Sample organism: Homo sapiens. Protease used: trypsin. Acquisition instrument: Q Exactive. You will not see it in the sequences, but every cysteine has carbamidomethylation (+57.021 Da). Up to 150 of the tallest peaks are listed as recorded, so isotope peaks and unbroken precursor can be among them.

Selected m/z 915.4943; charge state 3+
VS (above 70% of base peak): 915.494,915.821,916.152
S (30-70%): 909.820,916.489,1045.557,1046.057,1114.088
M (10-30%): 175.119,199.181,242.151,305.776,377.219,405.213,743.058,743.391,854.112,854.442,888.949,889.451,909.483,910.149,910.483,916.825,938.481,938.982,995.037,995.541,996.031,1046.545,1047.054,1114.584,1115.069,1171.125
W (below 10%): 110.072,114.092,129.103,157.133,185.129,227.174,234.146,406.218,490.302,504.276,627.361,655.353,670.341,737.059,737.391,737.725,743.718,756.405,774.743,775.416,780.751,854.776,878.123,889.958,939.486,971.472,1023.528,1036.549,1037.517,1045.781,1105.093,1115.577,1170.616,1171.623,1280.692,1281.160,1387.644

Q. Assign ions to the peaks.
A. 175.119 = y1 +R; 504.276 = y4 +ETV; 775.416 = y6 +RD; 1037.517 = y8 +YV; 888.949 = y15(2+); 938.481 = y16(2+) +V; 995.037 = y17(2+) +L; 1045.557 = y18(2+) +T; 1114.088 = y19(2+) +H; 1170.616 = y20(2+) +L; 1280.692 = y22(2+) +GY; 854.112 = y22(3+); 185.129 = b2 +LA; 242.151 = b3 +G; 405.213 = b4 +Y; 655.353 = b6 +LH; 756.405 = b7 +T; 1036.549 = y18-H2O(2+); 1105.093 = y19-H2O(2+); 157.133 = a2; 377.219 = a4; 627.361 = a6; 909.483 = precursor-H2O(3+); 909.820 = precursor-NH3(3+); 915.494 = precursor(3+); 110.072 = immonium H; 406.218 = b4 13C; 854.442 = y22(3+) 13C; 854.776 = y22(3+) 13C2; 889.451 = y15(2+) 13C; 889.958 = y15(2+) 13C2; 910.149 = precursor-NH3(3+) 13C; 910.483 = precursor-NH3(3+) 13C2; 915.821 = precursor(3+) 13C; 916.152 = precursor(3+) 13C2; 916.489 = precursor(3+) 13C3; 938.982 = y16(2+) 13C; 939.486 = y16(2+) 13C2; 995.541 = y17(2+) 13C; 1046.057 = y18(2+) 13C; 1114.584 = y19(2+) 13C; 1171.125 = y20(2+) 13C; 1171.623 = y20(2+) 13C2

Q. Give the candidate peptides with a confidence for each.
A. LAGYLHTLVQNLVNNGYVRDETVR - strong